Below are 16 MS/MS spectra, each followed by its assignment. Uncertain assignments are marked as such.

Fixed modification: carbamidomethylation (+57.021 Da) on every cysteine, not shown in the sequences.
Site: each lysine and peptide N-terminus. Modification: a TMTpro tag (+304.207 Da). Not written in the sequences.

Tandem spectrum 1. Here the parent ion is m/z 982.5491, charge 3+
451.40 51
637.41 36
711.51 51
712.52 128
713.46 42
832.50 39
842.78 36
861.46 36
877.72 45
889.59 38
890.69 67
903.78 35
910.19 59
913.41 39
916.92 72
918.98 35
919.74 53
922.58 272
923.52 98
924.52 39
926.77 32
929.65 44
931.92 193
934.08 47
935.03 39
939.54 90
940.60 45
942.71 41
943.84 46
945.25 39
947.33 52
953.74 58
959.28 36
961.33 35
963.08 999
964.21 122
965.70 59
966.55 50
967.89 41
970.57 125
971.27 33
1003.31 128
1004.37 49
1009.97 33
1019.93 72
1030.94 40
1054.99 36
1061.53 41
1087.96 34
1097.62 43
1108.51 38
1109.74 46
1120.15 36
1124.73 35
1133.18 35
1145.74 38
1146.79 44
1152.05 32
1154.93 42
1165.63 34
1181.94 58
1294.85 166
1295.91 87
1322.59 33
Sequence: WLVEVSYLPMSGLGSVPIPLQQAR via the M+1 peak (confidence 85%); else another sequence or form (confidence 15%)
Ions assigned: y6 at 712.52 | y6 isotope at 713.46 | b4 at 832.50 | y8 at 922.58 | y8 isotope at 923.52 | b5 at 931.92 | b16-H2O^2+ at 1003.31 | b8 at 1294.85 | b8 isotope at 1295.91

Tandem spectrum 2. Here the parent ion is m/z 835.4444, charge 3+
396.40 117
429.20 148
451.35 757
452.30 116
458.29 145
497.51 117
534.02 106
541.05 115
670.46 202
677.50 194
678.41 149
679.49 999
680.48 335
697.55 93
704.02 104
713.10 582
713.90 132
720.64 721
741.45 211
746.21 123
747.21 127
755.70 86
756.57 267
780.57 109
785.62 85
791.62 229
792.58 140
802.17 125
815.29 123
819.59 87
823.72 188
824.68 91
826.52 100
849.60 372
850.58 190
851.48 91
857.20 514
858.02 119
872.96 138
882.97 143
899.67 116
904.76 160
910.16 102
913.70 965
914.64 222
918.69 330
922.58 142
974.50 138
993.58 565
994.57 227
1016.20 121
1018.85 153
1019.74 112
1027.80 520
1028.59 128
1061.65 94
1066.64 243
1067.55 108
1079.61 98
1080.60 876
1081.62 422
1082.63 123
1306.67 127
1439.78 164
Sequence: GPAFNMASPESDFGIN[Deamidated]LK (confidence 95%)
Ions assigned: y1 at 451.35 | y1 isotope at 452.30 | b4 at 677.50 | y3 at 679.49 | y3 isotope at 680.48 | b11^2+ at 697.55 | y10^2+ at 713.10 | y11^2+ at 756.57 | y4 at 792.58 | b13-H2O^2+ at 819.59 | y5 at 849.60 | y5 isotope at 850.58 | b14^2+ at 857.20 | b15^2+ at 913.70 | b6 at 922.58 | b7 at 993.58 | b7 isotope at 994.57 | b17^2+ at 1027.80 | b8 at 1080.60 | b8 isotope at 1081.62 | b10 at 1306.67

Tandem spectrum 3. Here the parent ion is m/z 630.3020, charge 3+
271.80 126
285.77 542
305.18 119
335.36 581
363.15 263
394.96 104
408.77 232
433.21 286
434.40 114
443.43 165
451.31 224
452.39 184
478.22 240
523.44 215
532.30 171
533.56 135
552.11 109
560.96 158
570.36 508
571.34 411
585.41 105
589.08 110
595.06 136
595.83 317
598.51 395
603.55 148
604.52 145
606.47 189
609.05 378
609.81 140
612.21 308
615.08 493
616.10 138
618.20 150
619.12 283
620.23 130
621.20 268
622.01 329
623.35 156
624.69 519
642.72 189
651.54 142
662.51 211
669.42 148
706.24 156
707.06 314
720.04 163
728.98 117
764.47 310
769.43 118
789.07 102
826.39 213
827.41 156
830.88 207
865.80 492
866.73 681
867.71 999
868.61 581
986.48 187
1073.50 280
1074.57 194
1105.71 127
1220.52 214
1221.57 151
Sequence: GAHVFSCGYQN[Deamidated]STR (confidence 95%)
Ions assigned: b3^2+ at 285.77 | b4^2+ at 335.36 | y3 at 363.15 | b5^2+ at 408.77 | b2 at 433.21 | b2 isotope at 434.40 | y4 at 478.22 | b7-H2O^2+ at 523.44 | b7^2+ at 532.30 | b8^2+ at 560.96 | b3 at 570.36 | b4 at 669.42 | b10^2+ at 706.24 | y12^2+ at 728.98 | y13^2+ at 764.47 | y6 at 769.43 | y7 at 826.39 | y8 at 986.48 | y9 at 1073.50 | y9 isotope at 1074.57 | y10 at 1220.52 | y10 isotope at 1221.57

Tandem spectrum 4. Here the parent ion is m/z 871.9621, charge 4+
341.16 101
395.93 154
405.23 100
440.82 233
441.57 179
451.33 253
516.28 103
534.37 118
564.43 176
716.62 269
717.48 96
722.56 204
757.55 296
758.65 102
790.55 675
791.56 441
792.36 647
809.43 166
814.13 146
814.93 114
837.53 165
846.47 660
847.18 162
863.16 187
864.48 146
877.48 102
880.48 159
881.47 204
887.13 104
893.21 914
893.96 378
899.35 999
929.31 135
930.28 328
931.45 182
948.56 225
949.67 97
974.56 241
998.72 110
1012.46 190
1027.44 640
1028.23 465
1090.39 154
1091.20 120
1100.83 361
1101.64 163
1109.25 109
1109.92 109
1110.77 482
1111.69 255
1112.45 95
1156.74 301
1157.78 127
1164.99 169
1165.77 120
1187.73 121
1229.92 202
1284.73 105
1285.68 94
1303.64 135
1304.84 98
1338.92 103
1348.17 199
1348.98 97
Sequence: AGTFQAFEQ[Deamidated]FGQQLLAHGHYASPEIK (confidence 35%); else AGTFQAFEQFGQQ[Deamidated]LLAHGHYASPEIK (confidence 25%); else AGTFQAFEQFGQ[Deamidated]QLLAHGHYASPEIK (confidence 20%); else AGTFQAFEQFGQQLLAHGHYASPEIK via the M+1 peak (confidence 10%)
Ions assigned, taking the likeliest candidate: y4^2+ at 395.93 | a2 or b5^2+ at 405.23 | y1 at 451.33 | b3 at 534.37 | y2 at 564.43 | y11^2+ at 757.55 | y4 at 790.55 | y4 isotope at 791.56 | b19^3+ or b5-NH3 at 792.36 | b5 at 809.43 | y12^2+ or y19-H2O^3+ at 814.13 | b20^3+ at 846.47 | y5 at 877.48 | b6 at 880.48 | y21^3+ at 893.21 | b22^3+ at 899.35 | b14^2+ at 930.28 | y6 at 948.56 | y6 isotope at 949.67 | y15^2+ at 998.72 | y16^2+ or b7 at 1027.44 | y17^2+ at 1100.83 | y7 at 1111.69 | y18^2+ at 1164.99 | b19^2+ at 1187.73 | y19^2+ at 1229.92 | y21^2+ at 1338.92 | b22^2+ at 1348.17

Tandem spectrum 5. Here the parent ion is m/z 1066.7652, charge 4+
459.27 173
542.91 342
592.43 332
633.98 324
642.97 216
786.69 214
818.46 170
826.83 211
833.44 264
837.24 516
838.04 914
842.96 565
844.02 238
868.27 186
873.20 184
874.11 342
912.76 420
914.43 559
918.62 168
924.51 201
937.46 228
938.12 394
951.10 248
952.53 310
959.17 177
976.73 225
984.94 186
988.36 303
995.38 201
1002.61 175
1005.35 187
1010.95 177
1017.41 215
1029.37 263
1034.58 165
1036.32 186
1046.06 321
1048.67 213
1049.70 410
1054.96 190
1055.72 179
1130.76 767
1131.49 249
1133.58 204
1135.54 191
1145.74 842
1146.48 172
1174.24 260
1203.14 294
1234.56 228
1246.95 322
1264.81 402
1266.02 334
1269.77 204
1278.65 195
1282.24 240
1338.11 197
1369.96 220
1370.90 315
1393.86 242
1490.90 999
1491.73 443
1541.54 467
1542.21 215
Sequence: AIALCHNVTPVYESN[Deamidated]GVTDQAEAEKQYEDSCR (confidence 70%); else another sequence or form (confidence 30%)
Ions assigned: b7^2+ at 542.91 | b8^2+ at 592.43 | b9^2+ at 642.97 | b5 at 833.44 | b6-H2O at 952.53 | b15^2+ or y23-H2O^3+ at 988.36 | y17^2+ at 1145.74 | b19^2+ at 1174.24 | y18^2+ at 1203.14 | y19^2+ at 1246.95 | b21-H2O^2+ at 1264.81 | b22^2+ at 1338.11 | y23^2+ at 1490.90 | y24^2+ at 1541.54

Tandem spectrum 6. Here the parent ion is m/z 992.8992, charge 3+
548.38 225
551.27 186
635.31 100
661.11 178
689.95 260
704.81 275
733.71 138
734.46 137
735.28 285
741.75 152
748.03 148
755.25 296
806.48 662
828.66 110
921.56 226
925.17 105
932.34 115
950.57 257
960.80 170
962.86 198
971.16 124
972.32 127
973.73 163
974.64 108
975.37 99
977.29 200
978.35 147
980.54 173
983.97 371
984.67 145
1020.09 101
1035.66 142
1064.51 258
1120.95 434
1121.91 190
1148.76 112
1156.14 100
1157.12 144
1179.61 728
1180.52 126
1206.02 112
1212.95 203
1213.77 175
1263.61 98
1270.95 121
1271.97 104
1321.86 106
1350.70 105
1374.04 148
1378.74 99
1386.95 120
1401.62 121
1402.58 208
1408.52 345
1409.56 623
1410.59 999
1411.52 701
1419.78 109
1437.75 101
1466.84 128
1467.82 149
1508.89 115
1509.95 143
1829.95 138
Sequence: MDLAPSKDMGPPKEN[Deamidated]K via the M+1 peak (confidence 75%); else another sequence or form (confidence 25%)
Ions assigned: y2-H2O at 548.38 | b2 at 551.27 | y7^2+ at 689.95 | b4 at 735.28 | y12^3+ at 748.03 | b12^2+ at 925.17 | y12^2+ at 1120.95 | y13^2+ at 1157.12 | b14^2+ at 1206.02 | b15^2+ at 1263.61 | y15^2+ at 1270.95 | y6 at 1321.86 | y7 at 1378.74 | b8 at 1466.84 | y8 at 1509.95

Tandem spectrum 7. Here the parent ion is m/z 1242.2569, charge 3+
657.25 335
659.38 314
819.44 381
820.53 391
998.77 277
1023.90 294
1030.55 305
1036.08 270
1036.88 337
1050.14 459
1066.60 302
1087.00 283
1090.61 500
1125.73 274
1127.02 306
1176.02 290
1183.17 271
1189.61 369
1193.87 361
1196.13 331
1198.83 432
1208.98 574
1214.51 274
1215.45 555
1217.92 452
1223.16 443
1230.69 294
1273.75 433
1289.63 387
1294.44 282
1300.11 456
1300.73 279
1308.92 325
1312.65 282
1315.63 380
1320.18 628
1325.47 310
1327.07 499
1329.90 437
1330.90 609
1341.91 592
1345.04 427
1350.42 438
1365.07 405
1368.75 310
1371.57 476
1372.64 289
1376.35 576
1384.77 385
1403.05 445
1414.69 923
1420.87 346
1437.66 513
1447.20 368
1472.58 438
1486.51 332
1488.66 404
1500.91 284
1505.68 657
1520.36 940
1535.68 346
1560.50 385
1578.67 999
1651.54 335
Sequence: AMLAGATAVYSQFITQLTDENQSCCPVCQR via the M+1 peak (confidence 60%); else AMLAGATAVYSQFITQ[Deamidated]LTDENQSCCPVCQR (confidence 15%); else AMLAGATAVYSQ[Deamidated]FITQLTDENQSCCPVCQR (confidence 10%); else another sequence or form (confidence 15%)
The extra dalton could be deamidation or an isotope peak.
Ions assigned, taking the likeliest candidate: y5 at 659.38 | y6 or b6 at 819.44 | y16^2+ at 998.77 | b17^2+ at 1036.08 | y8 at 1066.60 | b18^2+ at 1087.00 | b9 at 1090.61 | b20^2+ at 1208.98 | a11 at 1312.65 | b22^2+ at 1329.90 | y23^2+ at 1403.05 | y11 at 1437.66 | y25^2+ at 1488.66

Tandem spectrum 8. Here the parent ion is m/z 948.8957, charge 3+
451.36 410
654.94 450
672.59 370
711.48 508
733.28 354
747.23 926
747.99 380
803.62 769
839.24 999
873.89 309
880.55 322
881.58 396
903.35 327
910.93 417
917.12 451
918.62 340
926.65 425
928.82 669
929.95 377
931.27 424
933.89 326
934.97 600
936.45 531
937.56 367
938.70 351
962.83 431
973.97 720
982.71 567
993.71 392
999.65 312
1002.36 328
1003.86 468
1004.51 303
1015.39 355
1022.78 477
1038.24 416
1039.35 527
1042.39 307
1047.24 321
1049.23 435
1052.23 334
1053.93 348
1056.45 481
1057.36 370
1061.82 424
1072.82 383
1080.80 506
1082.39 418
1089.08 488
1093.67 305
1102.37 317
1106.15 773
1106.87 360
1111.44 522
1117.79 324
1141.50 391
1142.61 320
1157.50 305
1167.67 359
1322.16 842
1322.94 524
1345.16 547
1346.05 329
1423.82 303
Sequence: SEKNQLLAIASSLFVAFQLR via the M+1 peak (confidence 35%); else SEKN[Deamidated]QLLAIASSLFVAFQLR (confidence 5%); else another sequence or form (confidence 60%)
Ions assigned, taking the likeliest candidate: y6 at 733.28 | b9^2+ at 803.62 | b10^2+ at 839.24 | y7 at 880.55 | b13^2+ at 982.71 | y8 at 993.71 | b14^2+ at 1056.45 | y9 at 1080.80 | b15^2+ at 1106.15 | b16^2+ at 1141.50 | y10 at 1167.67

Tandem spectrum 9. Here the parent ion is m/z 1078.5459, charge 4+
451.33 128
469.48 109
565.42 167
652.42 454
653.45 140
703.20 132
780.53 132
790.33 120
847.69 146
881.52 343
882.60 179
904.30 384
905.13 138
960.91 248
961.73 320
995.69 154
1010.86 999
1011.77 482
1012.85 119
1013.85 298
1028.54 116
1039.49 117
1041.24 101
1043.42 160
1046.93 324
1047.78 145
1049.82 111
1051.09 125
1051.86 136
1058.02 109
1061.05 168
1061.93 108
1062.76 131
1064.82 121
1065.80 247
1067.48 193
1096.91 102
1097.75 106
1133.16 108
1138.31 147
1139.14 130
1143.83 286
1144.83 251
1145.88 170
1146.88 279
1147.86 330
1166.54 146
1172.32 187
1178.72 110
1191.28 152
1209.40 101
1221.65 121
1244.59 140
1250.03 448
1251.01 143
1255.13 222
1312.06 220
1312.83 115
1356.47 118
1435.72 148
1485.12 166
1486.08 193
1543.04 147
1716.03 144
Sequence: ISKPQ[Deamidated]ELSSDLNVGDTSQNSCVDCSVTQSNK (confidence 40%); else ISKPQELSSDLN[Deamidated]VGDTSQNSCVDCSVTQSNK (confidence 35%); else another sequence or form (confidence 25%)
These differ only in where the modification sits.
Ions assigned, taking the likeliest candidate: y1 at 451.33 | b3^2+ at 469.48 | y2 at 565.42 | y3 at 652.42 | y3 isotope at 653.45 | y4 at 780.53 | y5 at 881.52 | y5 isotope at 882.60 | b12^2+ at 961.73 | b13^2+ at 1010.86 | y7 at 1067.48 | b16^2+ at 1147.86 | b17^2+ at 1191.28 | b18^2+ at 1255.13 | b19^2+ at 1312.06 | b21^2+ at 1435.72 | b23^2+ at 1543.04 | b26^2+ at 1716.03

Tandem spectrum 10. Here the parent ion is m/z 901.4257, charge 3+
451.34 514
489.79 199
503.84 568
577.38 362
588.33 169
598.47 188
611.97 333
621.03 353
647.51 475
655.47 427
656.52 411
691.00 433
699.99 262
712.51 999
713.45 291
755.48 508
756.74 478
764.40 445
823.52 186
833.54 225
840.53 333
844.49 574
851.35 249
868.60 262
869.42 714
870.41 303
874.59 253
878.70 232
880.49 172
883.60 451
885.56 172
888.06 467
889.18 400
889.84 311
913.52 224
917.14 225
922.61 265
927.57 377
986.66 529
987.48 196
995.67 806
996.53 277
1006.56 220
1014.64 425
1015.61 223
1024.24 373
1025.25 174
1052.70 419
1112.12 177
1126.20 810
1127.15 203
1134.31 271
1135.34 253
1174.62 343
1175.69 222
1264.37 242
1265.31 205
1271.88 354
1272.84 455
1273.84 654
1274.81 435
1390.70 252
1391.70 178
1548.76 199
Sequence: SSTSSDHFSASECSSQGGFK via the M+1 peak (confidence 99%)
Ions assigned: y1 at 451.34 | b7^2+ at 503.84 | b8^2+ at 577.38 | y2 at 598.47 | b9^2+ at 621.03 | b10-H2O^2+ at 647.51 | y3 at 655.47 | b11-H2O^2+ at 691.00 | b11^2+ at 699.99 | y4 at 712.51 | y4 isotope at 713.45 | b12^2+ at 764.40 | y5-NH3 at 823.52 | y5 at 840.53 | b13^2+ at 844.49 | b6 at 869.42 | b6 isotope at 870.41 | b14^2+ at 888.06 | y14^2+ at 917.14 | b15-H2O^2+ at 922.61 | y6 at 927.57 | b16^2+ at 995.67 | b7 at 1006.56 | y7 at 1014.64 | y7 isotope at 1015.61 | b17^2+ at 1024.24 | b18^2+ at 1052.70 | y18^2+ at 1112.12 | b19^2+ at 1126.20 | y8 at 1174.62 | y8 isotope at 1175.69 | y10 at 1390.70 | y10 isotope at 1391.70 | y12 at 1548.76

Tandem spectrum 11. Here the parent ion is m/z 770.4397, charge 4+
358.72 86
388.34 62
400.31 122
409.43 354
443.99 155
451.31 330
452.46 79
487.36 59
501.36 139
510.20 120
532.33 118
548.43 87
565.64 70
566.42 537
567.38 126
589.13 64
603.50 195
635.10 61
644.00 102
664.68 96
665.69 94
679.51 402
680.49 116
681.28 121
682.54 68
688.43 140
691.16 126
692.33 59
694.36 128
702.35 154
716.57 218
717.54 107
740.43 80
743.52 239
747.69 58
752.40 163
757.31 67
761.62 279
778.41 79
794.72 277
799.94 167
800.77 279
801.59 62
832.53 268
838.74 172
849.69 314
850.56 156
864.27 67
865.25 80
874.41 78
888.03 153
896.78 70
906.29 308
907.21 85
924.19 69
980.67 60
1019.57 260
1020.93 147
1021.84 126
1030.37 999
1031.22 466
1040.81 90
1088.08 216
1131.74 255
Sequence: GVAALTSDPAVQAIVLDTASDVLDK via the M+1 peak (confidence 90%)
Ions assigned: b6^2+ at 409.43 | y1 at 451.31 | y1 isotope at 452.46 | b3 at 532.33 | y2-H2O at 548.43 | y2 at 566.42 | y2 isotope at 567.38 | b4 at 603.50 | y3 at 679.51 | y3 isotope at 680.49 | y10^2+ at 691.16 | b5 at 716.57 | b5 isotope at 717.54 | y11^2+ at 740.43 | b13^2+ at 743.52 | b14^2+ at 799.94 | y13^2+ at 832.53 | b15^2+ at 849.69 | y14^2+ at 896.78 | b16^2+ at 906.29 | y6 at 980.67 | b8 at 1019.57 | y17^2+ at 1030.37 | b19-H2O^2+ at 1040.81

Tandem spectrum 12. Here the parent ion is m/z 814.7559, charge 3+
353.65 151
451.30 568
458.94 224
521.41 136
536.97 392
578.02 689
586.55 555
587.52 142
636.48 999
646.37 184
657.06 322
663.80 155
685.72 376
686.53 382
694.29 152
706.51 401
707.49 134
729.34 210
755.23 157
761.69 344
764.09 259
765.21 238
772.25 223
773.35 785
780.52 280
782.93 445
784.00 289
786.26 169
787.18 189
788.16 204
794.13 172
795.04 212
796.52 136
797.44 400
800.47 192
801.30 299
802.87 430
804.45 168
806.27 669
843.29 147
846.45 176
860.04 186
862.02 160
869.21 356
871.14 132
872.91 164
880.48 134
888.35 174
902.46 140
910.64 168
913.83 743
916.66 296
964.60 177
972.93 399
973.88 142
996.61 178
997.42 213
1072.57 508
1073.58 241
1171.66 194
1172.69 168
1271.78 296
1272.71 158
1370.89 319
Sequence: NLNPNDSIVVNSCQ[Deamidated]MK (confidence 50%); else NLNPNDSIVVN[Deamidated]SCQMK (confidence 10%); else another sequence or form (confidence 40%)
These differ only in where the modification sits.
Ions assigned, taking the likeliest candidate: y1 at 451.30 | y6^2+ at 536.97 | b8-H2O^2+ at 578.02 | y7^2+ or b8^2+ at 586.55 | b3 at 646.37 | b10^2+ at 685.72 | b15^2+ at 996.61 | y6 at 1072.57 | y6 isotope at 1073.58 | y7 at 1171.66 | b9 at 1271.78 | b9 isotope at 1272.71 | b10 at 1370.89

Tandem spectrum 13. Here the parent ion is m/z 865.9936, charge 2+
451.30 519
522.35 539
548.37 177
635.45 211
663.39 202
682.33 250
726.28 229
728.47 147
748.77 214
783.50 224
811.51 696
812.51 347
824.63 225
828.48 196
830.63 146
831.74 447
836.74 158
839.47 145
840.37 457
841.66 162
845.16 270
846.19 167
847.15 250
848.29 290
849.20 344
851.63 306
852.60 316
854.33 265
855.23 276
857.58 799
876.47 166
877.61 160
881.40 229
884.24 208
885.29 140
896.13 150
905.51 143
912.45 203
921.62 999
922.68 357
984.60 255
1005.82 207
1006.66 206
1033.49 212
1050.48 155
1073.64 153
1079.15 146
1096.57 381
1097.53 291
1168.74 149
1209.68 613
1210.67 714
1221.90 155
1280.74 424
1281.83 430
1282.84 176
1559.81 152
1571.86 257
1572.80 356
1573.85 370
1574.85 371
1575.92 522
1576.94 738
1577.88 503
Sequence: Q[Deamidated]EYEQLIAK (confidence 98%)
Ions assigned: y1 at 451.30 | y2 at 522.35 | y3 at 635.45 | b3 at 726.28 | y5 at 876.47 | b6 at 1096.57 | b6 isotope at 1097.53 | y7 at 1168.74 | b7 at 1209.68 | b8 at 1280.74 | b8 isotope at 1281.83

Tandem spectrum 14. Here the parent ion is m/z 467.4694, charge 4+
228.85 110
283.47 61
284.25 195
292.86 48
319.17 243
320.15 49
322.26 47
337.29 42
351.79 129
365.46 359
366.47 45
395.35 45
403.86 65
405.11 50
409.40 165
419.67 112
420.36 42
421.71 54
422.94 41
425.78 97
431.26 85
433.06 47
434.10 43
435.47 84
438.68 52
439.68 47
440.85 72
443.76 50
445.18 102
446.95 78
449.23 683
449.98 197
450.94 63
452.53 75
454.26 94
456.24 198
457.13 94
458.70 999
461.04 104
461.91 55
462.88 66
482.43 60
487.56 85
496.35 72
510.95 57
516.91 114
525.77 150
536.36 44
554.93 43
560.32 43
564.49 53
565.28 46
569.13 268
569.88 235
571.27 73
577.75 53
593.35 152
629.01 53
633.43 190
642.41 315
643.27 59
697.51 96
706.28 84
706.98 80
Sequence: SGSGHSSSYEQHGSR (confidence 99%)
Ions assigned: y4^2+ at 228.85 | y3 at 319.17 | b5^2+ at 365.46 | b6^2+ at 409.40 | y11^3+ at 425.78 | b2-H2O at 431.26 | b2 at 449.23 | y4 at 456.24 | y9-H2O^2+ or b12^3+ at 516.91 | y9^2+ at 525.77 | b3 at 536.36 | b4 at 593.35 | b10-H2O^2+ at 633.43 | b10^2+ at 642.41 | b11-H2O^2+ at 697.51 | b11^2+ at 706.28

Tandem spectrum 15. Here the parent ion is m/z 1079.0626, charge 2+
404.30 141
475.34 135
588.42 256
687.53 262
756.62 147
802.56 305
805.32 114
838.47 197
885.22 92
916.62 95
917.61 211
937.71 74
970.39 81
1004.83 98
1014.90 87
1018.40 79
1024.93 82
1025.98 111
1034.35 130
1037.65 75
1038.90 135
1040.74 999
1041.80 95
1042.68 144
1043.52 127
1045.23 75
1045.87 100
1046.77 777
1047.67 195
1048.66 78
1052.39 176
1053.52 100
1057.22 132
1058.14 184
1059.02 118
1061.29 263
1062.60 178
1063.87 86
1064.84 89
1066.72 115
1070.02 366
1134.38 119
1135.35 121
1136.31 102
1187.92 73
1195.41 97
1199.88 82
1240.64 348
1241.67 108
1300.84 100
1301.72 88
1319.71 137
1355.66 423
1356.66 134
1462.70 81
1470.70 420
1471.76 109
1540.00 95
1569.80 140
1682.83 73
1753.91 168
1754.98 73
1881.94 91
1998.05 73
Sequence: VALVN[Deamidated]DSLSDVTSTTSSR (confidence 99%)
Ions assigned: b1 at 404.30 | b2 at 475.34 | b3 at 588.42 | b4 at 687.53 | b5 at 802.56 | y8 at 838.47 | b6 at 917.61 | y10 at 1040.74 | y10 isotope at 1041.80 | parent-H2O^2+ at 1070.02 | y12 at 1240.64 | y12 isotope at 1241.67 | b10 at 1319.71 | y13 at 1355.66 | y13 isotope at 1356.66 | y14 at 1470.70 | y14 isotope at 1471.76 | y15 at 1569.80 | y16 at 1682.83 | y17 at 1753.91 | y17 isotope at 1754.98

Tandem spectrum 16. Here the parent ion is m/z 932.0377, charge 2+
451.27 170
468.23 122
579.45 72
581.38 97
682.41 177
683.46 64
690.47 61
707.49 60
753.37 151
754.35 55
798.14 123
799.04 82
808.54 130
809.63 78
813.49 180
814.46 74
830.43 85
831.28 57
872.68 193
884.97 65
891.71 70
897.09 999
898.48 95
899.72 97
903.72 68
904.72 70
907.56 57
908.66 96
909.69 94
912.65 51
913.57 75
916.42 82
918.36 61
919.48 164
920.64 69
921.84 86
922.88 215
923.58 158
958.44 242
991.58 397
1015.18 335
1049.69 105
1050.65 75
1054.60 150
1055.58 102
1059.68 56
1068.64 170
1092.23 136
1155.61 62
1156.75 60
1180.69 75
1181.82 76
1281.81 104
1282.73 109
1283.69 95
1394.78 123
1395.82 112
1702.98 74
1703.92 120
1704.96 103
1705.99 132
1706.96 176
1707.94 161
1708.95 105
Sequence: YLTMLQTQQK via the M+1 peak (confidence 99%)
Ions assigned: y1 at 451.27 | b1 at 468.23 | y2 at 579.45 | b2 at 581.38 | b3 at 682.41 | b3 isotope at 683.46 | y3-NH3 at 690.47 | y3 at 707.49 | y4 at 808.54 | y4 isotope at 809.63 | b4 at 813.49 | b4 isotope at 814.46 | y5-NH3 at 919.48 | y5-NH3 isotope at 920.64 | y6 at 1049.69 | y6 isotope at 1050.65 | b6 at 1054.60 | b6 isotope at 1055.58 | b7 at 1155.61 | y7 at 1180.69 | y8 at 1281.81 | y9 at 1394.78 | y9 isotope at 1395.82

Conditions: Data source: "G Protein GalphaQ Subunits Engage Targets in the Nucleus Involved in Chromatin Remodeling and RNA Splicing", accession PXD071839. Species sampled: Homo sapiens. Sample details: strain: HEK293A; material: cells; extract: streptavidin pulldown of biotinylated proteins; multiplexed conditions: Galphaq(Q209L)-TurboID, Galphaq(wild type)-TurboID, TurboID-CaaX control. Cleavage enzyme: trypsin. The measurements used Orbitrap Fusion as the mass spectrometer and CID for fragmentation. Expect fragment mass errors of up to 0.5 m/z.